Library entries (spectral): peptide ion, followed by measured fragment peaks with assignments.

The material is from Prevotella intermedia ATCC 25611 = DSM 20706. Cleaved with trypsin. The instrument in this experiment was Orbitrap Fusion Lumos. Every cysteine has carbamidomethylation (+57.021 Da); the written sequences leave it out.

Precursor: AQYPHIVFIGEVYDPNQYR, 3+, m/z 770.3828
[
(120.080,3) imm F
(129.102,2)
(136.075,16) imm Y
(175.118,4) y1
(183.076,2) b2-NH3
(187.071,6) GE internal
(187.143,3)
(200.102,7) b2
(235.118,4) PH internal
(235.144,3)
(279.097,3) YD internal
(286.139,4) GEV internal
(338.182,3) y2
(339.171,11) y5^2
(447.271,2) PHIV internal
(466.241,2) y3
(580.283,5) y4
(594.338,3) PHIVF internal
(597.277,4) b5
(660.309,5) y5-NH3
(677.336,100) y5
(682.367,4) a6
(707.422,3) PHIVFI internal
(710.362,8) b6
(792.363,21) y6
(809.430,12) b7
(870.484,4)
(893.487,4)
(928.507,3) a8
(955.426,28) y7
(956.507,10) b8
(957.502,11)
(1054.495,6) y8
(1069.583,8) b9
(1126.603,7) b10
(1240.560,7) y10
(1255.646,16) b11
(1256.650,17) b11 iso1
(1354.716,4) b12
(1355.716,4) b12 iso1
]
ID confidence: 0.99

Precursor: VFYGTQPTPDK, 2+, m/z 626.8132
[
(120.080,41) imm F
(129.102,13) y1-H2O
(130.086,9) y1-NH3
(136.075,29) imm Y
(147.112,9) y1
(178.245,9)
(219.149,90) a2
(230.113,4) TQ internal
(247.144,32) b2
(283.144,13) FY-CO internal
(287.135,3) GTQ internal
(311.141,3) FY internal
(331.198,11)
(341.182,5) y3-H2O
(359.192,42) y3
(409.851,3)
(432.188,5)
(450.200,4) YGTQ internal
(460.241,3) y4
(503.744,5) y9^2
(539.282,9) y5-H2O
(557.292,45) y5
(560.291,10)
(616.835,10)
(648.298,3)
(667.346,3) y6-H2O
(668.327,9) y6-NH3
(771.377,4)
(786.401,11) y7
(786.472,3)
(801.392,4)
(825.408,3) y8-H2O
(843.420,52) y8
(888.419,6)
(988.470,11) y9-H2O
(1006.483,100) y9
(1009.482,4)
(1084.235,3)
(1093.558,5)
(1153.551,12) y10
]
ID confidence: 0.99

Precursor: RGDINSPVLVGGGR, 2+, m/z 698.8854
[
(112.087,4) imm R-NH3
(129.102,6)
(157.108,7) y1-H2O
(158.092,5) y1-NH3
(175.119,11) y1
(215.113,5) y2-NH3
(232.140,5) y2
(260.197,4)
(272.135,4) y3-NH3
(312.130,5) b3-NH3
(329.157,49) b3
(346.183,6) y4
(556.283,5) b5
(615.322,4) a6
(643.315,9) b6
(667.838,5)
(677.874,5)
(681.864,6)
(683.880,6)
(684.382,7)
(689.881,11) parent-H2O^2
(690.374,93) parent-NH3^2
(690.875,100) parent-NH3^2 iso1
(695.347,5)
(700.890,10)
(754.456,11) y8
(766.383,6)
(811.442,4) a8
(839.437,16) b8
(841.486,7) y9
(879.464,4)
(952.519,16) b9
(955.531,6) y10
(1023.593,5) a10
(1051.588,8) b10
(1068.614,26) y11
(1222.656,4) b13
(1223.651,6)
(1240.662,14) y13
(1337.716,4)
]
ID confidence: 0.99